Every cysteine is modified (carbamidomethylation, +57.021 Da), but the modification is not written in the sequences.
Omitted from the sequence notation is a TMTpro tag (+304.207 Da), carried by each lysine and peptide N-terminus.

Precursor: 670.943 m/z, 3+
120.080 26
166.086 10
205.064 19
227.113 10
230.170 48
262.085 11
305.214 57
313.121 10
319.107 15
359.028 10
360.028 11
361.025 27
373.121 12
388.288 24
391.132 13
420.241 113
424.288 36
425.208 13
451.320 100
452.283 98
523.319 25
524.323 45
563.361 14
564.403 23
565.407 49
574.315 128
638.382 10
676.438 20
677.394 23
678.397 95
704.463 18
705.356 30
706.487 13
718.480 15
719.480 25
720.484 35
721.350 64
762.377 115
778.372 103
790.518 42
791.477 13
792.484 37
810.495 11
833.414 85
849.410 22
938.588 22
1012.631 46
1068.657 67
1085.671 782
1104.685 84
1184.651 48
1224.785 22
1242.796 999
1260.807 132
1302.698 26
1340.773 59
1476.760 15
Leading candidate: DPGM[+15.9949]GAMGGMGGGMGGGM[+15.9949]F (long shot); DPGMGAM[+15.9949]GGMGGGMGGGM[+15.9949]F (long shot); DPGMGAMGGMGGGM[+15.9949]GGGM[+15.9949]F (long shot); DPGMGAMGGM[+15.9949]GGGMGGGM[+15.9949]F (long shot)
Measured neutral mass: 2009.807 Da
Fragment annotation, taking the likeliest candidate:
166.086 y1
313.121 y2
420.241 b1
574.315 b3
721.350 b4
778.372 b5
849.410 b6
120.080 imm(F)
305.214 cleaved tag

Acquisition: organism=Mus musculus. Sample conditions: material: chondrocytes; extract: phosphopeptide enriched (Fe-NTA); fraction: 09. The peptides come from proteins digested with trypsin. The instrument in this experiment was Orbitrap Fusion Lumos.